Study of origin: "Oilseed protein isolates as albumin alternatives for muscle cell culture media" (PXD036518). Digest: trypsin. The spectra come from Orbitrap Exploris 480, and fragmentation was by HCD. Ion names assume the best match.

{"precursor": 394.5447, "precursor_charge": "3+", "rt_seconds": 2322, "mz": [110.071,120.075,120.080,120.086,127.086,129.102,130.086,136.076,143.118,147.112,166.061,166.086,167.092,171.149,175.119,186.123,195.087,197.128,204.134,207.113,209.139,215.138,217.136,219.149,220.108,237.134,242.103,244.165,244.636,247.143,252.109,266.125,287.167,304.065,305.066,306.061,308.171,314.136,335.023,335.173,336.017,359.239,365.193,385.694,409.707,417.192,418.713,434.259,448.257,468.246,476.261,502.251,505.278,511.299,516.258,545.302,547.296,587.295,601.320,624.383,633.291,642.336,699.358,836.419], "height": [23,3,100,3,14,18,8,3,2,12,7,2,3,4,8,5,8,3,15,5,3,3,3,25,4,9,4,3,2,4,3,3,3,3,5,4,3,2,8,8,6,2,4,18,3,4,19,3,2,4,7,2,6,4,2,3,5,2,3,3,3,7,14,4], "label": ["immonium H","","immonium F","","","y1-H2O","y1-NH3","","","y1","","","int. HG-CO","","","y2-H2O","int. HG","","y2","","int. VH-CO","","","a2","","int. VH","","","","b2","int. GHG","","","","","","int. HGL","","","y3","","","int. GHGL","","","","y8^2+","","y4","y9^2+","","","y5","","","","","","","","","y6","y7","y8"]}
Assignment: FVVHGHGLMGK
Conf.: high, 99%
Runners-up: n/a
Modifications: none; Elemental formula: C54H84N16O12S; Theoretical neutral mass: 1180.6175 Da; Explained intensity: 64%; Cleavages seen: 9 of 10; Measured neutral mass: 1180.612 Da; Specificity: one end was not made by the enzyme; Stretches of unproven order: F1-V2